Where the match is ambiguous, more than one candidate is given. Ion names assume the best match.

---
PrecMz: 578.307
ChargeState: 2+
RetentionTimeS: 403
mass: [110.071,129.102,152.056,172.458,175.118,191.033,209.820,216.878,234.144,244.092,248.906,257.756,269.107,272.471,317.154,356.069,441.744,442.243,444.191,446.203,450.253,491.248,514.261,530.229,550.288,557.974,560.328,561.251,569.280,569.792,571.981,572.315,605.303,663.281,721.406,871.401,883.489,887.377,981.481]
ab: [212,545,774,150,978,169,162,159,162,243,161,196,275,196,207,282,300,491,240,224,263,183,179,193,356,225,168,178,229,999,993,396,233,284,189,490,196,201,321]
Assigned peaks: y1 +R (175.118), y5 (605.303), y7 +HE (871.401), y8²⁺ +R (514.261), b6 (721.406), b8 +ME (981.481), b8²⁺ (491.248), precursor-NH3²⁺ (569.792), immonium H (110.071)
Possible identities:
1. KRHEAVMER 99%
Modified residues: none | Matched intensity: 31% | Bonds covered: 5 of 8 | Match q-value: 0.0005

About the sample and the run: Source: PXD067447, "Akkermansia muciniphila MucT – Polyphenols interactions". Origin (species): Akkermansia muciniphila ATCC BAA-835. Conditions of this sample: strain: MucT (ATCC BAA-835); material: cells; medium: basal medium; treatment: vehicle control; time: 21 h. Digested with trypsin. These are HCD spectra acquired on Orbitrap Exploris 480.